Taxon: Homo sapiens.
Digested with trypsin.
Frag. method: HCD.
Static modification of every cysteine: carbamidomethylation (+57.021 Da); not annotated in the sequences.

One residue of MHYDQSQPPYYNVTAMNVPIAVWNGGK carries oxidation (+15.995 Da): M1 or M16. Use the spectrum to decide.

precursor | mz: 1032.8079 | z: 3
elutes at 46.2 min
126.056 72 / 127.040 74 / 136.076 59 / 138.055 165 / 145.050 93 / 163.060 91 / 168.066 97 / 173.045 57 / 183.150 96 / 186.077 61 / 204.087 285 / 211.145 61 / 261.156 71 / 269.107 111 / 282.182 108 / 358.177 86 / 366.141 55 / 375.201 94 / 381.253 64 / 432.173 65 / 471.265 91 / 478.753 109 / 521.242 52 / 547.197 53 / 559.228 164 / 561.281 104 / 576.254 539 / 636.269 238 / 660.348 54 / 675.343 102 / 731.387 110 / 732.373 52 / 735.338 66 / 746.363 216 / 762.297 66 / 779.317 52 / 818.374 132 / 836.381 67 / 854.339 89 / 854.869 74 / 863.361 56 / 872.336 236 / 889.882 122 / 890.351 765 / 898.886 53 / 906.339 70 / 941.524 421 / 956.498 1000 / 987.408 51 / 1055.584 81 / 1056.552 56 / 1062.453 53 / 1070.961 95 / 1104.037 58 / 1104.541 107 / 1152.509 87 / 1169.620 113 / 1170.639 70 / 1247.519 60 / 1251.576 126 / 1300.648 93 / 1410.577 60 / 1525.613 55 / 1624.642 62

Placement on M16 fits b2 at 269.107, b3 at 432.173 and b7 at 890.351; placement on M1 does not. Site assignment: M16 (MHYDQSQPPYYNVTAM(ox)NVPIAVWNGGK).

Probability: 90%
Fragment ions:
136.076 Y immonium
261.156 y3
269.107 b2
282.182 int PIA
358.177 y4-NH3
375.201 y4
381.253 int VPIA
432.173 b3
471.265 y9++
521.242 int PPYY
547.197 b4
561.281 y5
660.348 y6
731.387 y7
762.297 b6
872.336 b7-H2O
889.882 b15-NH3++
890.351 b7
941.524 y9
987.408 b8
1247.519 b10
1410.577 b11